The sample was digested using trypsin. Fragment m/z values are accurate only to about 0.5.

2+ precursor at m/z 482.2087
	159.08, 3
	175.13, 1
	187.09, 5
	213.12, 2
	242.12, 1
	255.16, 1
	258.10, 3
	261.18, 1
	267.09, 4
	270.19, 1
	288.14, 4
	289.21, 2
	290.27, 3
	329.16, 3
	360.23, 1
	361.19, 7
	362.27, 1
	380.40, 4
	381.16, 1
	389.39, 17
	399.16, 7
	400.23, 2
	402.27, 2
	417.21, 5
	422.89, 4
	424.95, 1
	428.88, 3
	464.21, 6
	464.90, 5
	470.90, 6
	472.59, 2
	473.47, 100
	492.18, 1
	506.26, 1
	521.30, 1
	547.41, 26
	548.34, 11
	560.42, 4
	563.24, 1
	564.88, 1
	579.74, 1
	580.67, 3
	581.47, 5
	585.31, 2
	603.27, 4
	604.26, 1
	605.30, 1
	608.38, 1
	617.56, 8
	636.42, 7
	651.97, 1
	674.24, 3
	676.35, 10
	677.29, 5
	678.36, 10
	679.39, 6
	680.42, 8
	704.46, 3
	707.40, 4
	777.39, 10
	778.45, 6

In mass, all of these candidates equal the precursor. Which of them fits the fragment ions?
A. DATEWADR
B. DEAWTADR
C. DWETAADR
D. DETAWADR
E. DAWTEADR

Selected: A, DATEWADR.

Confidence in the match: very strong
Fragment annotation: b2 187.09, b3 288.14, y2 290.27, y3 361.19, y3 M+1 362.27, y6++ 389.39, b4-H2O 399.16, b4-H2O M+1 400.23, b4 417.21, precursor-H2O++ 473.47, y4 547.41, y4 M+1 548.34, b5 603.27, b5 M+1 604.26, b6 674.24, y5 676.35, y5 M+1 677.29, y6 777.39, y6 M+1 778.45